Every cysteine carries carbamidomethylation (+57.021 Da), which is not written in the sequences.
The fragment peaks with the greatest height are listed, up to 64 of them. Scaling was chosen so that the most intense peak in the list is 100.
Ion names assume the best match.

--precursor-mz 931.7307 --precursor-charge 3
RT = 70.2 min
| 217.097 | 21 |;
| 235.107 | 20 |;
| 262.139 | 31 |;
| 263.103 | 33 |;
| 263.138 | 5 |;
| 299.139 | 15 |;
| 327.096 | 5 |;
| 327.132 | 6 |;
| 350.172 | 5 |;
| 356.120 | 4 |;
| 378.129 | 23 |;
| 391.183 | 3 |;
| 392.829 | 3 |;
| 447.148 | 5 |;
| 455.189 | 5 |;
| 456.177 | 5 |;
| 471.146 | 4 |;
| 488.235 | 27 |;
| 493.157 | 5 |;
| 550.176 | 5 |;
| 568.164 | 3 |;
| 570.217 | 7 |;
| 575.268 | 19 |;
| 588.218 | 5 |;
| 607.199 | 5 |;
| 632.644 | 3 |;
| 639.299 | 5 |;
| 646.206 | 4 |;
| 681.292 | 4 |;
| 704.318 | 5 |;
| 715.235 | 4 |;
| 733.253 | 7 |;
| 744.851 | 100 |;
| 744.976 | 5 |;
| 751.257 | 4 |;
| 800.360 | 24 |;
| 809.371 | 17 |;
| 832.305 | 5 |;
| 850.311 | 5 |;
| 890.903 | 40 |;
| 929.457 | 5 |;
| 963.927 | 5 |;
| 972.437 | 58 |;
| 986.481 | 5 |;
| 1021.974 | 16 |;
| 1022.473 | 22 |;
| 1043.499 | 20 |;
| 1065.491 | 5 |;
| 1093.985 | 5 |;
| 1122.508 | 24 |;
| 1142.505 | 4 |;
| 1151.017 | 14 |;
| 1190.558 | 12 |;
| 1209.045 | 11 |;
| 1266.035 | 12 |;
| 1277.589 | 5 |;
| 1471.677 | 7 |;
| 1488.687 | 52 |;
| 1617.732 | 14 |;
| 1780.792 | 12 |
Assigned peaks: y2 +DK (262.139), y3 +E (391.183), y4 +P (488.235), y5 +S (575.268), y6 +E (704.318), y8 +PK (929.457), y9 +G (986.481), y10 +G (1043.499), y11 +F (1190.558), y12 +S (1277.589), y12^2 (639.299), y14 +PN (1488.687), y14^2 (744.851), y15 +E (1617.732), y15^2 (809.371), y16 +Y (1780.792), y16^2 (890.903), y17^2 +Y (972.437), y18^2 +V (1021.974), y19^2 +S (1065.491), y20^2 +G (1093.985), y21^2 +G (1122.508), y22^2 +G (1151.017), y24^2 +DN[Deamidated] (1266.035), b2 +FD (263.103), b3 +D (378.129), b4 +N[Deamidated] (493.157), b5 +G (550.176), b6 +G (607.199), b8 +GS (751.257), b9 +V (850.311), y14-NH3 (1471.677), y15-H2O^2 (800.360), y17-NH3^2 (963.927), y22-NH3^2 (1142.505), b7-H2O (646.206), b8-H2O (733.253), b9-H2O (832.305), a2 (235.107), internal VY (263.138), internal YY-CO (299.139), internal YY (327.132), internal SVY (350.172), internal YYE (456.177), y18^2 isotope (1022.473)
Top candidate: FDDN[Deamidated]GGGSVYYEPNSFGGPKESPEDK
Chance of being right: 99%
Formula: C122H169N29O47
Taxon: Bacillus subtilis
Precursor neutral mass: 2792.170 Da
Residues the ladder does not order: F1-D2, P13-N14, P19-K20, D25-K26

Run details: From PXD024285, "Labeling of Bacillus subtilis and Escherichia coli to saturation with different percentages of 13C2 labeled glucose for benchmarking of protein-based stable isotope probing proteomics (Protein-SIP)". Species listed for the study: Escherichia coli and Bacillus subtilis subsp. subtilis 6051-HGW. Recorded for this sample: strain: ATCC 6051; material: cells; medium: Bacillus minimal medium with glucose; treatment: glucose-2-13C labeling; dose: 0% 13C2 glucose (natural abundance). Proteins were digested with trypsin. How were the spectra acquired? On Q Exactive Plus, using HCD.